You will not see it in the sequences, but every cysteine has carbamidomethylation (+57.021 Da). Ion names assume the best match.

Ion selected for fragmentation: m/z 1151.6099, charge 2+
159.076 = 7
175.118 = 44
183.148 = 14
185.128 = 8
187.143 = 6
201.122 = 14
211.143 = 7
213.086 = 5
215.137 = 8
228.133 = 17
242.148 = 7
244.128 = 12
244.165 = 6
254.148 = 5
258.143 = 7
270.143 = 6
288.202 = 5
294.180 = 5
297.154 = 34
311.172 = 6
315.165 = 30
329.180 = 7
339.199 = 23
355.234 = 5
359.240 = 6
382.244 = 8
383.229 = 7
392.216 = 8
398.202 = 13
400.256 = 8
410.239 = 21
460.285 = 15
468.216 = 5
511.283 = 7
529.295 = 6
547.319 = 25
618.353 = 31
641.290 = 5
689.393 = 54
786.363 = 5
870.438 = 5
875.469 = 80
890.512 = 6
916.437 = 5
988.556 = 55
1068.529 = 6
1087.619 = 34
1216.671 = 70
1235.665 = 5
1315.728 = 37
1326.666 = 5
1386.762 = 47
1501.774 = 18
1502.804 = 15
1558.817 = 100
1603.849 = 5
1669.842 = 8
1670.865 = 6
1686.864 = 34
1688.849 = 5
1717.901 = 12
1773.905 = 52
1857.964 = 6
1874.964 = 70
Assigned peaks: 175.118 y1 +R; 288.202 y2 +I; 359.240 y3 +A; 460.285 y4 +T; 547.319 y5 +S; 618.353 y6 +A; 689.393 y7 +A; 875.469 y8 +W; 988.556 y9 +L; 1087.619 y10 +V; 1216.671 y11 +E; 1315.728 y12 +V; 1386.762 y13 +A; 1501.774 y14 +D; 1558.817 y15 +G; 1686.864 y16 +Q; 1773.905 y17 +S; 1874.964 y18 +T; 228.133 b3 +GVA; 315.165 b4 +S; 529.295 b6 +IT; 916.437 b10; 1669.842 y16-NH3; 297.154 b4-H2O; 410.239 b5-H2O; 511.283 b6-H2O; 1068.529 b12-H2O; 159.076 internal-AS; 185.128 internal-AI; 187.143 internal-IT-CO; 201.122 internal-SI; 215.137 internal-IT; 258.143 internal-VAS
Peptide: GVASITSQGDAVEVLWAASTAIR (0.99)
Molecular formula: C100H164N28O34; Calculated mass: 2301.1965 Da; Share of listed intensity explained: 80%; Cleavages seen: 20 of 22; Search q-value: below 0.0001; Protein match: PsbP C-terminal domain-containing protein (PTTT1_LOCUS44859, A0A8J9T4G4); Residues: 254-276; Taxon: Phaeodactylum tricornutum; Order not shown by the fragments: G1-A3

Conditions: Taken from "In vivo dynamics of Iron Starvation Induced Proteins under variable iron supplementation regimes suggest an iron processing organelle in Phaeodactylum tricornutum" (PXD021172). The sample was taken from Phaeodactylum tricornutum. Protease used: trypsin. Instrument used: Q Exactive Plus.